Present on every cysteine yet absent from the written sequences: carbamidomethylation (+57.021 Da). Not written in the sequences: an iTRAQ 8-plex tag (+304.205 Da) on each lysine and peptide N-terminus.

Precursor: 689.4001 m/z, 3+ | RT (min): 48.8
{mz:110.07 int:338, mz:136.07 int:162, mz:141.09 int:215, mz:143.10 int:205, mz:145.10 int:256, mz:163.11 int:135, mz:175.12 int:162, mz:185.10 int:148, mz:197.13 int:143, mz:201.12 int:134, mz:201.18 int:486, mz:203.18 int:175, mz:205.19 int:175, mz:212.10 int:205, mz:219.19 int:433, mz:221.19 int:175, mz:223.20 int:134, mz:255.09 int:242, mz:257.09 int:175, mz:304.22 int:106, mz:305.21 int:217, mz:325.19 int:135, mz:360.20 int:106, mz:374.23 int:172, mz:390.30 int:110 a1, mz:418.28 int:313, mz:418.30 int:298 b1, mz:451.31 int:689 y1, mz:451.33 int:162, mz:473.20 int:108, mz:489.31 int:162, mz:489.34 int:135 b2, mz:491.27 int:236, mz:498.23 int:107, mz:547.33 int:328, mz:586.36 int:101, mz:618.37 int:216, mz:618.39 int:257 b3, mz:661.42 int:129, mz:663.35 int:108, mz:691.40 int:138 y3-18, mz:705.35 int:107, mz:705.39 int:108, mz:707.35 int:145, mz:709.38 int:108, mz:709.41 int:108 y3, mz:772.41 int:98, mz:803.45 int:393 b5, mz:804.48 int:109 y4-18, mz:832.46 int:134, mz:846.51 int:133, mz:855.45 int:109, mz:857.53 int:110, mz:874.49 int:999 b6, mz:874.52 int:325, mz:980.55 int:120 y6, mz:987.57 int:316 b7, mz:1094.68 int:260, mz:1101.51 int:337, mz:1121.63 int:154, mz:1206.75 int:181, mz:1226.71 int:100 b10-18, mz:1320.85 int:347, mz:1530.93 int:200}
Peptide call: LAEANALVASIEEK
Match confidence: 99%
Molecular formula: C77[13C]14H156N22[15N]2O29
Mass error: -4.6 ppm
Explained intensity: 28%
Backbone bonds with an ion: 9 of 13
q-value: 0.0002

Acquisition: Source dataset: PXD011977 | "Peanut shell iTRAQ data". The sample was prepared from Arachis hypogaea. Recorded for this sample: run type: fraction series; material: shell; extract: high-pH reversed-phase peptide fraction; itraq channels: mixed treatment conditions. The protease here was trypsin. The spectra were recorded on TripleTOF 5600.